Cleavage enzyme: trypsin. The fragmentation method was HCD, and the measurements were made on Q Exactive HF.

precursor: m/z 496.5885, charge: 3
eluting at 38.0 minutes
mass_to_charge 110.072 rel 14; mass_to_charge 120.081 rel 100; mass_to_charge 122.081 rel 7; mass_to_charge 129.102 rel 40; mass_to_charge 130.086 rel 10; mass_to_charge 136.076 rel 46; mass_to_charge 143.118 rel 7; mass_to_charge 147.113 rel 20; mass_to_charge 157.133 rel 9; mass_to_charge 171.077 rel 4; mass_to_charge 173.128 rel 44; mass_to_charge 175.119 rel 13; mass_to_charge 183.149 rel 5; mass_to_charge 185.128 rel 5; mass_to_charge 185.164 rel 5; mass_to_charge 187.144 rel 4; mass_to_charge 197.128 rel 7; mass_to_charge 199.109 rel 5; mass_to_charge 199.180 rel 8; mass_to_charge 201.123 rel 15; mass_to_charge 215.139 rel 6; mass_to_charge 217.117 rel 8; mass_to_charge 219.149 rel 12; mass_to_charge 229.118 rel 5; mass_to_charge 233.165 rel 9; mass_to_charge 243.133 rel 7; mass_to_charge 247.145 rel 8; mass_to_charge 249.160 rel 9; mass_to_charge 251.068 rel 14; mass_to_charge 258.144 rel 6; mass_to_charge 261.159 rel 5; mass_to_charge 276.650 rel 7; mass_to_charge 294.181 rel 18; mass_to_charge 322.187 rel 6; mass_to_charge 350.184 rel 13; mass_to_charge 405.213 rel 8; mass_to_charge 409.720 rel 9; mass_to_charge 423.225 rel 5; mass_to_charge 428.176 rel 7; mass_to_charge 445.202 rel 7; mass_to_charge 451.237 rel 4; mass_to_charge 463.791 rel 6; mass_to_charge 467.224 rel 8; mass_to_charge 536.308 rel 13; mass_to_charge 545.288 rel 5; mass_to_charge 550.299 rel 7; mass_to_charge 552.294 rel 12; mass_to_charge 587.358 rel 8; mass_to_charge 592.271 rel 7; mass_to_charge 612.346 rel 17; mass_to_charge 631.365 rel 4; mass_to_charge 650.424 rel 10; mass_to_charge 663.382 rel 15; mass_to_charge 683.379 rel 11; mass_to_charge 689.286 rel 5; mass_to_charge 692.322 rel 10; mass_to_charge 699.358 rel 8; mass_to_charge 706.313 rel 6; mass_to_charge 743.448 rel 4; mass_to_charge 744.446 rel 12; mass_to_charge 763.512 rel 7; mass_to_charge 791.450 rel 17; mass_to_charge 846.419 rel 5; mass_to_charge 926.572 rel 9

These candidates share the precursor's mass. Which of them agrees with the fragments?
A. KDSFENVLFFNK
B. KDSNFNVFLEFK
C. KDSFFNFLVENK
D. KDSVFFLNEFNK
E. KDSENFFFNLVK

KDSNFNVFLEFK, listed as B.

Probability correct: 99%
Explained peaks: immonium F at 120.081, y1-H2O at 129.102, y1 at 147.113, y2 at 294.181, y4 at 536.308, y5 at 683.379, y1-NH3 at 130.086, y3-H2O at 405.213, b4 at 445.202, b5 at 592.271, b4-NH3 at 428.176, b6 at 706.313, b6-NH3 at 689.286, y3 at 423.225